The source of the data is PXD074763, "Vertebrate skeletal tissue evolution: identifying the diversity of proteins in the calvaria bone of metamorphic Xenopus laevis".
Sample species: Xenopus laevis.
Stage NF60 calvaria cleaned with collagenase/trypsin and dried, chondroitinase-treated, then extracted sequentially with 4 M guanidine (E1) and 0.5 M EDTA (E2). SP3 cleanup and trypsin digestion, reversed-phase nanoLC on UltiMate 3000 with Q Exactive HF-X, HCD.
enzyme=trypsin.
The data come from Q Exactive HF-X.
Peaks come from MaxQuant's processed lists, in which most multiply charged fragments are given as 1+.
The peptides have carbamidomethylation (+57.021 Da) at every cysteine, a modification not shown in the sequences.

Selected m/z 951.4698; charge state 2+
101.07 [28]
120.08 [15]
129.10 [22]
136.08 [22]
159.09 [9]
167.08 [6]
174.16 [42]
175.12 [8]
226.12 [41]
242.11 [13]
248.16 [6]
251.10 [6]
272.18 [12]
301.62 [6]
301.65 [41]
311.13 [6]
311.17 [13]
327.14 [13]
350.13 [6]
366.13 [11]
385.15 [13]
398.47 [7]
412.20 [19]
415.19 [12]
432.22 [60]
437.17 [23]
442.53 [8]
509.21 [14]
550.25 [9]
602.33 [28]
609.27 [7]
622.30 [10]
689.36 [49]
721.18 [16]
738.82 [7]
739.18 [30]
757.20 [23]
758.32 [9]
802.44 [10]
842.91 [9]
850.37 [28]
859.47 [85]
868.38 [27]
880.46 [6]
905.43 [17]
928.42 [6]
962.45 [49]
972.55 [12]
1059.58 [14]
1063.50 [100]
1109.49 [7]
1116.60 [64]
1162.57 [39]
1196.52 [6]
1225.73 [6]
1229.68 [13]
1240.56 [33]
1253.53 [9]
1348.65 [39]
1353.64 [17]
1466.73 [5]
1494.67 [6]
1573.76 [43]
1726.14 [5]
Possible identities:
- ISQPQWVTGPWLSCSR	firm, 99%
Mods: only the fixed ones; Theoretical neutral mass: 1900.9254 Da; Cleavages seen: 9 of 15; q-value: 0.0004; Measured neutral mass: 1900.925 Da; Residues the ladder does not order: I1-Q3, P4-Q5, P10-W11, S13-S15
Annotation:
101.07 [28] <immonium Q>
120.08 [15] <unknown>
129.10 [22] <unknown>
136.08 [22] <unknown>
159.09 [9] <immonium W>
167.08 [6] <unknown>
174.16 [42] <unknown>
175.12 [8] <y1>
226.12 [41] <unknown>
242.11 [13] <unknown>
248.16 [6] <unknown>
251.10 [6] <unknown>
272.18 [12] <unknown>
301.62 [6] <unknown>
301.65 [41] <unknown>
311.13 [6] <unknown>
311.17 [13] <b3-H2O>
327.14 [13] <unknown>
350.13 [6] <unknown>
366.13 [11] <unknown>
385.15 [13] <unknown>
398.47 [7] <unknown>
412.20 [19] <int. PQW>
415.19 [12] <unknown>
432.22 [60] <unknown>
437.17 [23] <unknown>
442.53 [8] <unknown>
509.21 [14] <y4>
550.25 [9] <unknown>
602.33 [28] <unknown>
609.27 [7] <unknown>
622.30 [10] <y5>
689.36 [49] <unknown>
721.18 [16] <unknown>
738.82 [7] <unknown>
739.18 [30] <unknown>
757.20 [23] <unknown>
758.32 [9] <unknown>
802.44 [10] <unknown>
842.91 [9] <y14-NH3(2+)>
850.37 [28] <unknown>
859.47 [85] <unknown>
868.38 [27] <unknown>
880.46 [6] <unknown>
905.43 [17] <y7>
928.42 [6] <unknown>
962.45 [49] <y8>
972.55 [12] <unknown>
1059.58 [14] <unknown>
1063.50 [100] <y9>
1109.49 [7] <unknown>
1116.60 [64] <unknown>
1162.57 [39] <y10>
1196.52 [6] <unknown>
1225.73 [6] <unknown>
1229.68 [13] <unknown>
1240.56 [33] <unknown>
1253.53 [9] <unknown>
1348.65 [39] <y11>
1353.64 [17] <unknown>
1466.73 [5] <unknown>
1494.67 [6] <unknown>
1573.76 [43] <y13>
1726.14 [5] <unknown>